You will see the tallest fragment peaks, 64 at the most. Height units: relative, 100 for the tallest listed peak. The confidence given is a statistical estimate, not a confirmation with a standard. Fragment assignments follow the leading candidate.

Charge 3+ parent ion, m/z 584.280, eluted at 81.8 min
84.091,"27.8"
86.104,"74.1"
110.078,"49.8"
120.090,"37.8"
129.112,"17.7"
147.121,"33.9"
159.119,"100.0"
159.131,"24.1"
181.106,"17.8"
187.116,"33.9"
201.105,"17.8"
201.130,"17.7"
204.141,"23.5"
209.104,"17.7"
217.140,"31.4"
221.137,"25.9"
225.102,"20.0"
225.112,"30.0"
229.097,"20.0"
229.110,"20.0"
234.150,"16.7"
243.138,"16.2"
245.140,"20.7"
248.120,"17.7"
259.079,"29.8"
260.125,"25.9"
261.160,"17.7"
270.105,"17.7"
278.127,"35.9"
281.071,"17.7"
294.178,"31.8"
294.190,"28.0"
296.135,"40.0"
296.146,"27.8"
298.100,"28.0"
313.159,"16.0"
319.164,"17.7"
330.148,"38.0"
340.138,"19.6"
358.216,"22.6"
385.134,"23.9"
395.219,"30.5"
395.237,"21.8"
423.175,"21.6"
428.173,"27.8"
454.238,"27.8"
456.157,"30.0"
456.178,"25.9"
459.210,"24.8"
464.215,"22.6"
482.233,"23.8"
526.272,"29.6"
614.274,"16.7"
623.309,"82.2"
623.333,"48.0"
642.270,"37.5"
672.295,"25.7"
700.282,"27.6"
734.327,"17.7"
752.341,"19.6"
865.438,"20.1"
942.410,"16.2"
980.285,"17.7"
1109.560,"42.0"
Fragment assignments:
  623.333 y5
  1109.560 y9
  642.270 b6
  294.178 y2
  526.272 y4
  454.238 a5
  482.233 b5
  464.215 b5-H2O
  395.237 y3
  865.438 y7
  752.341 y6
  734.327 y6-H2O
  614.274 a6
Best candidate: SVASHC(cam)PFLEPMTFK, probability 99%
Formula: C79H119N19O22S2 | Backbone bonds with an ion: 8 of 14 | Precursor neutral mass: 1749.818 Da | Cleavage: one end was not made by the enzyme

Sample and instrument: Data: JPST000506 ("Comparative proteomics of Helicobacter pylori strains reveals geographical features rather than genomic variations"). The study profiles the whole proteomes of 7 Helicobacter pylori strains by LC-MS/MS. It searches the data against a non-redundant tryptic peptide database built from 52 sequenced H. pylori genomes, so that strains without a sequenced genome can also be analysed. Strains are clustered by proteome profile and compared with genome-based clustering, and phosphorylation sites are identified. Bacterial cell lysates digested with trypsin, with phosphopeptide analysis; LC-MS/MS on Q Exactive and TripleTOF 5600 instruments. The sample: organism: Helicobacter pylori. Digestion: trypsin.